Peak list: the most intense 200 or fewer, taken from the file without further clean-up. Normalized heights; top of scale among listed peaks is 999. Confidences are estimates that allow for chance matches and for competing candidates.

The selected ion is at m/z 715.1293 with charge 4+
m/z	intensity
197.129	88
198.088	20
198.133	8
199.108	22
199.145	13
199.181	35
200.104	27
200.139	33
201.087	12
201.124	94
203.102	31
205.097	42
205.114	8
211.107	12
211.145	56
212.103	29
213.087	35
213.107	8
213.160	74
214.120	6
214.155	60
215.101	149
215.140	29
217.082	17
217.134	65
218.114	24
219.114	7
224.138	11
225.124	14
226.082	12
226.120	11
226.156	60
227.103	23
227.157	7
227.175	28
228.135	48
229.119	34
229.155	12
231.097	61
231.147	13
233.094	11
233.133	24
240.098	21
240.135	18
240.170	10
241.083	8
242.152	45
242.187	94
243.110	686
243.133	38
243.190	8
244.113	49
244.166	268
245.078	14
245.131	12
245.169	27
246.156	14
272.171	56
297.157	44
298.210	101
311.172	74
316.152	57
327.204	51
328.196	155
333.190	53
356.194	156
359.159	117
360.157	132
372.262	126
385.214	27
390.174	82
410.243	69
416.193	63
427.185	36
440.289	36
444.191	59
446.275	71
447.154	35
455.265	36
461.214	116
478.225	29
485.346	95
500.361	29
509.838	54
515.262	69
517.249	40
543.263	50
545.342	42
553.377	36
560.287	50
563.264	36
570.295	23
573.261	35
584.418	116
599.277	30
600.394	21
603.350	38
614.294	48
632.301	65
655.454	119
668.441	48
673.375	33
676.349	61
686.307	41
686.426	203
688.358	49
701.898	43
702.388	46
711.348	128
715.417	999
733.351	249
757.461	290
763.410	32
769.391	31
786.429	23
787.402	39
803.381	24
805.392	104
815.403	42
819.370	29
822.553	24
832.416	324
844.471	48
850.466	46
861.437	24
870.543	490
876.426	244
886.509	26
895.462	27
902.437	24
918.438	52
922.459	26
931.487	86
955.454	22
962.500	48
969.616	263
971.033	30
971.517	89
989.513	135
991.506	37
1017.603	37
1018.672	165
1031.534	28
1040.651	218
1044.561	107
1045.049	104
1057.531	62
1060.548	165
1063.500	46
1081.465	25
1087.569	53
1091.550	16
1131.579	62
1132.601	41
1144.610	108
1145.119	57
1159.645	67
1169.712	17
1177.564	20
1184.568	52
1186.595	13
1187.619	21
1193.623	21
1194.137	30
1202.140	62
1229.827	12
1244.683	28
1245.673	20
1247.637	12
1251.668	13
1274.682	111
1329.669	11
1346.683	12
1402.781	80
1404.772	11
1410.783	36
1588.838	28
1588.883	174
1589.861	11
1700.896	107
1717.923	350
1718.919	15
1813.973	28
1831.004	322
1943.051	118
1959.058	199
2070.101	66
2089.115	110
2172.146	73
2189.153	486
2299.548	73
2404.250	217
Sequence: GGQIVDVTEQIESVKDDFNQAVLKPK
Match confidence: high
Other candidates: none close
PTMs: none
Precursor mass error: +0.4 ppm
Intensity explained: 33%
Bond coverage: 18 of 25
Taxon: Streptomyces rimosus
Stretches of unproven order: G1-Q3, S13-V14, D17-Q20, P25-K26
What each peak is:
244.166,y_2
372.262,y_3
485.346,y_4
584.418,y_5
655.454,y_6
1159.645,y_10
1274.682,y_11
1402.781,y_12
701.898,y_12 2+
1588.883,y_14
1717.923,y_15
1831.004,y_16
1959.058,y_17
1044.561,y_18 2+
2189.153,y_19
1144.610,y_20 2+
763.410,y_20 3+
1202.140,y_21 2+
1251.668,y_22 2+
243.110,b_3
356.194,b_4
455.265,b_5
570.295,b_6
226.156,y_2-H2O
786.429,y_14-NH3 2+
1700.896,y_15-NH3
850.466,y_15-H2O 2+
1813.973,y_16-NH3
971.033,y_17-H2O 2+
971.517,y_17-NH3 2+
2070.101,y_18-H2O
2172.146,y_19-NH3
1193.623,y_21-NH3 2+
226.082,b_3-NH3
316.152,internal DVT
359.159,internal TEQ
461.214,internal FNQA
227.157,y_2-H2O M+1
244.113,b_3 M+1
245.169,y_2 M+1
1145.119,y_20 2+ M+1
1718.919,y_15 M+1

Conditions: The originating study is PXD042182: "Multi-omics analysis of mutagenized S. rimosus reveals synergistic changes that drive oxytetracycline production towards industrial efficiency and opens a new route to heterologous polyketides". The origin of the sample is Streptomyces rimosus subsp. rimosus. Sample conditions: material: cells. Peptides were produced with trypsin as the protease. Source instrument: Q Exactive HF. Fragment peaks have been charge-reduced to 1+ wherever their charge could be determined.